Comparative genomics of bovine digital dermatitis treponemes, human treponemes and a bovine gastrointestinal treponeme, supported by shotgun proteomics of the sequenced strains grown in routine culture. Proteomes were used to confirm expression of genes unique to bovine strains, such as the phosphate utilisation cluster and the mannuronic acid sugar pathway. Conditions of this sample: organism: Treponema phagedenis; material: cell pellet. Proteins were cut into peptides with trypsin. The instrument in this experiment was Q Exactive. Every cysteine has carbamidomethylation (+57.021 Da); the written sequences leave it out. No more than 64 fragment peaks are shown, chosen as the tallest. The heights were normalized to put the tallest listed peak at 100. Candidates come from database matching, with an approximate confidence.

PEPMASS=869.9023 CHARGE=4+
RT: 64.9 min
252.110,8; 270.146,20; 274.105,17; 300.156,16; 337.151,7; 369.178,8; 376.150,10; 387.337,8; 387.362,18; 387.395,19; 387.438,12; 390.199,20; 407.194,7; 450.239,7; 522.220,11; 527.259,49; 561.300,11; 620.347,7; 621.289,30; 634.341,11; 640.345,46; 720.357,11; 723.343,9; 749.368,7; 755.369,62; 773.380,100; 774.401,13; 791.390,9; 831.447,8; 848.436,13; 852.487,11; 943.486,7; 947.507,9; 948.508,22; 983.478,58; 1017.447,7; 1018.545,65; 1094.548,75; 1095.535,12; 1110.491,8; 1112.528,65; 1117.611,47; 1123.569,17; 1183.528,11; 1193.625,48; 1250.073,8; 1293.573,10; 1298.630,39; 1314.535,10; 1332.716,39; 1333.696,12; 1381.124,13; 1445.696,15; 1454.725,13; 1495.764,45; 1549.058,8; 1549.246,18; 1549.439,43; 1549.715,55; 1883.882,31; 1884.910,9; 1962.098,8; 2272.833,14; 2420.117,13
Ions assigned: y3 +NEK 390.199 | y4 +H 527.259 | y5 +I 640.345 | y6 +D 755.369 | y8 +DI 983.478 | y9 +E 1112.528 | y11 +SV 1298.630 | y12 +F 1445.696 | y12^2+ 723.343 | y16 1884.910 | b3 +LGE 300.156 | b10 1110.491 | b4-H2O 369.178 | int(GES) 274.105
Interpretation: LGESSLM(+15.99)DFNMDVHPDVQFSVEDIDIHNEK
Probability correct: 60%
Not ruled out: LGESSLMDFNM(+15.99)DVHPDVQFSVEDIDIHNEK (prob. 25%)
The site of the modification is ambiguous.
Likely also present: DKYDVVAVVDLSTDAK (2+), giving b3 407.194 | b4 522.220 | b5 621.289 | y6 634.341 | b6 720.357 | y7 749.368 | y8 848.436 | y9 947.507 | y10 1018.545 | y11 1117.611